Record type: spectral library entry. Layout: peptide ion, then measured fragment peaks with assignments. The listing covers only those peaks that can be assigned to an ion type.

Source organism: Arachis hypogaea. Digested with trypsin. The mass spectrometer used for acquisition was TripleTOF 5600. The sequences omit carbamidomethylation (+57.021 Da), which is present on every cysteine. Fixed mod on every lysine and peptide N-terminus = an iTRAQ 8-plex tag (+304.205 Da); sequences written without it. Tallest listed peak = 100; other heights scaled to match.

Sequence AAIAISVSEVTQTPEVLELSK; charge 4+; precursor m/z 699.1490
MZ:326.171, rel_int:26, annotation:int. PEV
MZ:376.247, rel_int:32, annotation:b1
MZ:419.289, rel_int:17, annotation:a2
MZ:447.289, rel_int:61, annotation:b2
MZ:451.311, rel_int:66, annotation:y1
MZ:538.354, rel_int:59, annotation:y2
MZ:560.366, rel_int:100, annotation:b3
MZ:631.413, rel_int:21, annotation:b4
MZ:651.438, rel_int:21, annotation:y3
MZ:681.386, rel_int:16, annotation:int. PEVLEL
MZ:744.502, rel_int:34, annotation:b5
MZ:780.485, rel_int:21, annotation:y4
MZ:813.514, rel_int:49, annotation:b6-18
MZ:893.551, rel_int:26, annotation:y5
MZ:912.575, rel_int:17, annotation:b7-18
MZ:1218.722, rel_int:14, annotation:y8
Reliability: 0.99

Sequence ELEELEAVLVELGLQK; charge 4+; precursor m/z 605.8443
MZ:102.055, rel_int:16, annotation:Imm-E
MZ:413.234, rel_int:10, annotation:int. LEAV
MZ:434.255, rel_int:100, annotation:b1
MZ:451.309, rel_int:62, annotation:y1
MZ:519.340, rel_int:13, annotation:a2
MZ:561.364, rel_int:13, annotation:y2-18
MZ:562.356, rel_int:40, annotation:y2-17
MZ:579.371, rel_int:34, annotation:y2
MZ:676.369, rel_int:69, annotation:b3
MZ:692.448, rel_int:12, annotation:y3
MZ:805.424, rel_int:55, annotation:b4
MZ:862.583, rel_int:11, annotation:y5
MZ:918.492, rel_int:34, annotation:b5
MZ:1047.556, rel_int:24, annotation:b6
MZ:1118.579, rel_int:23, annotation:b7
Reliability: 0.99

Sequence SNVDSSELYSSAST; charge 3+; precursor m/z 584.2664
MZ:102.055, rel_int:10, annotation:y1-18
MZ:136.076, rel_int:71, annotation:Imm-Y
MZ:157.060, rel_int:9, annotation:int. SS-18
MZ:175.073, rel_int:9, annotation:int. SS
MZ:189.087, rel_int:30, annotation:y2-18
MZ:207.096, rel_int:15, annotation:y2
MZ:217.081, rel_int:10, annotation:int. SE
MZ:392.243, rel_int:17, annotation:b1
MZ:478.293, rel_int:8, annotation:a2
MZ:488.275, rel_int:20, annotation:b2-18
MZ:506.288, rel_int:100, annotation:b2
MZ:577.357, rel_int:17, annotation:a3
MZ:605.367, rel_int:18, annotation:b3
MZ:720.397, rel_int:39, annotation:b4
MZ:789.405, rel_int:14, annotation:b5-18
MZ:807.420, rel_int:8, annotation:b5
MZ:876.449, rel_int:14, annotation:b6-18
MZ:894.454, rel_int:10, annotation:b6
MZ:1005.480, rel_int:20, annotation:b7-18
MZ:1023.483, rel_int:32, annotation:b7
MZ:1136.553, rel_int:24, annotation:b8
Reliability: 0.99

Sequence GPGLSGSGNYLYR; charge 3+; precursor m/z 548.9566
MZ:136.077, rel_int:30, annotation:Imm-Y
MZ:158.091, rel_int:10, annotation:y1-17
MZ:175.120, rel_int:27, annotation:y1
MZ:321.162, rel_int:7, annotation:y2-17
MZ:338.177, rel_int:10, annotation:y2
MZ:362.234, rel_int:100, annotation:b1
MZ:451.256, rel_int:14, annotation:y3
MZ:459.282, rel_int:11, annotation:b2
MZ:516.305, rel_int:99, annotation:b3
MZ:614.317, rel_int:18, annotation:y4
MZ:629.386, rel_int:11, annotation:b4
MZ:728.365, rel_int:9, annotation:y5
MZ:785.382, rel_int:17, annotation:y6
MZ:872.436, rel_int:21, annotation:y7
MZ:929.460, rel_int:22, annotation:y8
MZ:998.444, rel_int:7, annotation:y9-18
MZ:1016.494, rel_int:18, annotation:y9
MZ:1031.527, rel_int:7, annotation:b9
Reliability: 0.99